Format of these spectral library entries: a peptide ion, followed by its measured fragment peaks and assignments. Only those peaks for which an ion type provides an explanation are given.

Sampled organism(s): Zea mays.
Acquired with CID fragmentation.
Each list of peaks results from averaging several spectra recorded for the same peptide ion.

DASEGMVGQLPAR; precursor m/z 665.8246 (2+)
256.0877 7 b3-H2O
274.0978 11 b3
343.2030 21 y3
385.1277 6 b4-H2O
405.1347 6 int. SEGM
442.1526 6 b5-H2O
456.2849 16 y4
460.1594 11 b5
563.2061 5 a6
572.7836 6 y11++
573.1874 11 b6-H2O
584.3423 11 y5
591.1990 18 b6
641.3632 100 y6
656.8161 8 prec-H2O++
672.2545 7 b7-H2O
690.2667 11 b7
740.4306 67 y7
871.4689 23 y8
875.3416 6 b9
928.4902 60 y9
988.4291 6 b10
1057.5328 13 y10
1144.5637 8 y11
Probability correct: 0.99

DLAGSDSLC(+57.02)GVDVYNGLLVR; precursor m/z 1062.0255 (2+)
387.2578 39 y3
444.1990 21 b5
646.2588 43 b7
671.4085 38 y6
741.3281 25 b8-H2O
834.4718 100 y7
912.4360 51 y17++
919.3693 90 b9
933.5403 23 y8
947.9535 43 y18++
1048.5603 60 y9
1053.5076 34 prec-NH3++
1075.4479 29 b11
1076.4669 39 b11 13C
1147.6237 32 y10
1204.6490 32 y11
1205.6570 38 y11 13C
1205.6686 35 y11 13C
1289.5531 20 b13
Probability correct: 0.99

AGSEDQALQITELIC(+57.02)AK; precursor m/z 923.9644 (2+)
378.1742 64 y3
442.1490 11 b5-H2O
460.1601 28 b5
491.2571 38 y4
570.2071 22 b6-H2O
588.2172 37 b6
604.3400 33 y5
631.2579 10 a7
641.2426 26 b7-H2O
642.2311 28 b7-NH3
659.2539 71 b7
733.3811 37 y6
744.3391 19 a8
754.3255 22 b8-H2O
755.3179 20 b8-H2O 13C
772.3370 69 b8
816.4093 9 y14++
834.4272 100 y7
883.3718 14 b9-NH3
900.3942 50 b9
914.9476 25 prec-H2O++
915.4457 42 prec-NH3++
947.5105 70 y8
1013.4761 38 b10
1058.5474 9 y9-NH3
1075.5665 78 y9
1114.5266 11 b11
1188.6498 45 y10
1259.6893 28 y11
Probability correct: 0.99

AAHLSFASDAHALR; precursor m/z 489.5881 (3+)
345.1374 30 int. ASDA
359.2351 52 y3
385.1951 19 y7++
496.2876 40 y4
567.3311 53 y5
627.3141 26 b6
662.8396 18 y12++
682.3548 33 y6
769.3850 100 y7
840.4263 43 y8
1074.5181 31 y10
Probability correct: 0.99

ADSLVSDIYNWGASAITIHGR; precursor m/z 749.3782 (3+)
256.0867 11 b3-H2O
274.0976 25 b3
359.1858 16 a4
369.1707 34 b4-H2O
369.1911 20 y3
387.1802 32 b4
458.2537 13 a5
468.2362 12 b5-H2O
482.2744 13 y4
486.2478 23 b5
555.2674 8 b6-H2O
573.2796 11 b6
583.3219 38 y5
584.8048 11 y11++
585.3089 11 y11++ 13C
641.8277 18 y12++
688.3041 11 b7
696.4031 29 y6
723.3564 34 y13++
767.4424 20 y7
779.8992 15 y14++
780.4022 18 y14++ 13C
801.3871 8 b8
837.4109 23 y15++
854.4731 31 y8
872.4144 21 y16-NH3++
880.9275 100 y16++
921.9491 12 y17-NH3++
925.5069 19 y9
930.4614 56 y17++
982.5298 61 y10
1030.5146 10 y19++
1168.6046 14 y11
1282.6555 9 y12
Probability correct: 0.99